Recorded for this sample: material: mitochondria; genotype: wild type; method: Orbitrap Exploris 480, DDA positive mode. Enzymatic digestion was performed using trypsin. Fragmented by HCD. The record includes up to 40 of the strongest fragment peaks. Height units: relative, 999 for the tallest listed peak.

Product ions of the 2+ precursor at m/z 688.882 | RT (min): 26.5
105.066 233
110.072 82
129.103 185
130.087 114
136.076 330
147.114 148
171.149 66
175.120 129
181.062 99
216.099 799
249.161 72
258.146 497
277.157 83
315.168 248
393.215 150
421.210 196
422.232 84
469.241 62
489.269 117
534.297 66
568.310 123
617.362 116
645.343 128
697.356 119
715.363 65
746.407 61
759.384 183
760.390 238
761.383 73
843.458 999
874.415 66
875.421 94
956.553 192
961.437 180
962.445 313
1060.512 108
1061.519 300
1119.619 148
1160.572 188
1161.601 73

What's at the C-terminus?
Arginine [R].

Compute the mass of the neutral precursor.
It is 1375.749 Da, since (m/z − 1.00728) × 2 gives that value.

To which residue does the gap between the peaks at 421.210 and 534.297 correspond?
Subtraction gives 113.087, which matches the residue mass of leucine or isoleucine (L/I) (113.084).

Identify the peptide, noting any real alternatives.
YGLSLPENKISR (secure)

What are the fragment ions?
175.120 y1
617.362 y5
746.407 y6
843.458 y7
422.232 y7²⁺
956.553 y8
421.210 b4
534.297 b5
760.390 b7
874.415 b8
258.146 int(GLS)
469.241 int(PENK)
136.076 imm. Y